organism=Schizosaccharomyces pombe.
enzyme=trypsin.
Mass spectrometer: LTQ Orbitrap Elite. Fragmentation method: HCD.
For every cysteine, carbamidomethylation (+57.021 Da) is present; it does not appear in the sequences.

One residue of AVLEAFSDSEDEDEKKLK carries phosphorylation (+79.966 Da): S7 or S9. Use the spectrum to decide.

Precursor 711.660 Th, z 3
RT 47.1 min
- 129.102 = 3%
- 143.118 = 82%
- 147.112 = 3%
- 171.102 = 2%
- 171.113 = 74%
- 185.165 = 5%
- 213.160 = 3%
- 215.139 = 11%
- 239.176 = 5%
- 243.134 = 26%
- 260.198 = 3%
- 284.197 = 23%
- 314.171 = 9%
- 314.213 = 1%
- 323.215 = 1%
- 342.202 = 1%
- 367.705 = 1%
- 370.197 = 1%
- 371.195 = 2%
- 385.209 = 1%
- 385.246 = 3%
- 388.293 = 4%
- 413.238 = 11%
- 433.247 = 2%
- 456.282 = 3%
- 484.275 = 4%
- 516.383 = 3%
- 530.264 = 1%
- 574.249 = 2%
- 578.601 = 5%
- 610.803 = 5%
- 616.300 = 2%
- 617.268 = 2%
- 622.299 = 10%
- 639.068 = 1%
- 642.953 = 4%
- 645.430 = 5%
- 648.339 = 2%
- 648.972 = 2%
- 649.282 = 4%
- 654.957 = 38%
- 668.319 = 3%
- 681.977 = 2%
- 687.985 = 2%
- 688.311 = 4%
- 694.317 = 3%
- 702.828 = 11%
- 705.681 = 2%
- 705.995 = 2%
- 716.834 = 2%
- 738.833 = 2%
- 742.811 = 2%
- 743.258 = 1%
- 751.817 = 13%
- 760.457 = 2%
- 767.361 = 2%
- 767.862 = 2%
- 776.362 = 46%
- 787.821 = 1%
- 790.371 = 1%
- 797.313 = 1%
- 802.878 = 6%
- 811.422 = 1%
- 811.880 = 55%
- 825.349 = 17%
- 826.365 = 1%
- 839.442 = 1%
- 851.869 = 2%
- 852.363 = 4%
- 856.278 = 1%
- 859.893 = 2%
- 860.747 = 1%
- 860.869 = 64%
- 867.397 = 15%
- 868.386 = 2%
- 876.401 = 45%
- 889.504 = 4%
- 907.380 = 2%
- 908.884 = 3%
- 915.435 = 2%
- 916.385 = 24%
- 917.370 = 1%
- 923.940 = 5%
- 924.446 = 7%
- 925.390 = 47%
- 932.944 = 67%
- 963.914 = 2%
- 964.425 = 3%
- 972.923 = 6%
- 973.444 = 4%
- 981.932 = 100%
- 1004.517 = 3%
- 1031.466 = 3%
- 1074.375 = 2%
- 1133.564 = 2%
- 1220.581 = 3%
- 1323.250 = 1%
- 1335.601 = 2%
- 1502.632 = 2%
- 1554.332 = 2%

The position is S7, as in AVLEAFS(ph)DSEDEDEKKLK. What is seen for y10++ at 610.803 and y11++ at 668.319 fits S7 and does not fit S9.

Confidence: 99%
Interpreted peaks: 981.932: y16++ | 143.118: a2+ | 171.113: b2+ | 932.944: y16-H3PO4++ | 860.869: y14++ | 811.880: y14-H3PO4++ | 925.390: y15++ | 776.362: y13-H3PO4++ | 876.401: y15-H3PO4++ | 654.957: y16+++ | 243.134: int(LE) | 916.385: y15-H2O++ | 284.197: b3+ | 825.349: y13++ | 751.817: y12++ | 413.238: b4+ | 215.139: int(LE-CO) | 702.828: y12-H3PO4++ | 314.171: int(LEA) | 972.923: y16-H2O++ | 610.803: y10++ | 185.165: int(VL-CO) | 645.430: y5+ | 889.504: y7+ | 484.275: b5+ | 852.363: y14-NH3++ | 388.293: y3+ | 260.198: y2+ | 668.319: y11++ | 385.246: a4+ | 1031.466: y17++ | 213.160: int(VL) | 129.102: y1-H2O+ | 147.112: y1+ | 456.282: a5+ | 1004.517: y8+ | 516.383: y4+ | 851.869: y14-H2O++ | 760.457: y6+ | 1133.564: y9+ | 1502.632: y12+ | 742.811: y12-H2O++ | 314.213: y5-H2O++ | 342.202: int(VLE) | 323.215: y5++